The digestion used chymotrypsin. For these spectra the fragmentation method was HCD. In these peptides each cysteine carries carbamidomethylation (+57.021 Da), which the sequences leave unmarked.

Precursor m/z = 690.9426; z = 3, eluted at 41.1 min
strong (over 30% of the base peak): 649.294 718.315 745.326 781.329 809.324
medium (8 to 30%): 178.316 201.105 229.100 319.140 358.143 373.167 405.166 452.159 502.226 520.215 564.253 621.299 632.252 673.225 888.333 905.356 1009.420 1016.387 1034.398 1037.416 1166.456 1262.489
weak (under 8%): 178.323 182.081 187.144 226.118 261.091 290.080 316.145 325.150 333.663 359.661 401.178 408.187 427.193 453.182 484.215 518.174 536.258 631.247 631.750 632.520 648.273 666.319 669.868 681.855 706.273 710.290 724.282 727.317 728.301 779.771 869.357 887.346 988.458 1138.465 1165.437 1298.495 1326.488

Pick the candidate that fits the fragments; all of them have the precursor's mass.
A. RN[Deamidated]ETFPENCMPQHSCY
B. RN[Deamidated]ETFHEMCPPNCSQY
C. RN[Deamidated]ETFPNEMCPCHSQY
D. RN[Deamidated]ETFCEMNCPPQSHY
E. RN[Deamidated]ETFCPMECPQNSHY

(E)
Compare the matched b and y ions: 5 for A, 5 for B, 5 for C, 11 for D and 21 for E.

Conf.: very strong, 98%
Annotation: 809.324 b6; 745.326 y6; 649.294 b5; 781.329 a6; 1166.456 b9; 1034.398 y8; 905.356 y7; 1262.489 y10; 502.226 b4; 1037.416 b8; 358.143 internal PME; 621.299 a5; 319.140 y2; 373.167 y6++; 229.100 internal PM; 520.215 y4; 405.166 b6++; 888.333 y7-NH3; 201.105 internal PM-CO; 1009.420 a8; 1016.387 y8-H2O; 632.252 y10++ isotope; 564.253 internal PQNSH; 518.174 internal CPME; 648.273 y5; 1165.437 y9; 1138.465 a9; 182.081 y1; 226.118 internal PQ; 401.178 b3; 631.750 y10++; 316.145 b5-H2O++; 631.247 y5-NH3; 427.193 internal PQNS; 1326.488 b10; 887.346 y7-H2O; 484.215 b4-H2O; 325.150 b5++; 727.317 y6-H2O; 453.182 y7++; 290.080 internal EC; 1298.495 a10; 261.091 internal ME; 728.301 y6-NH3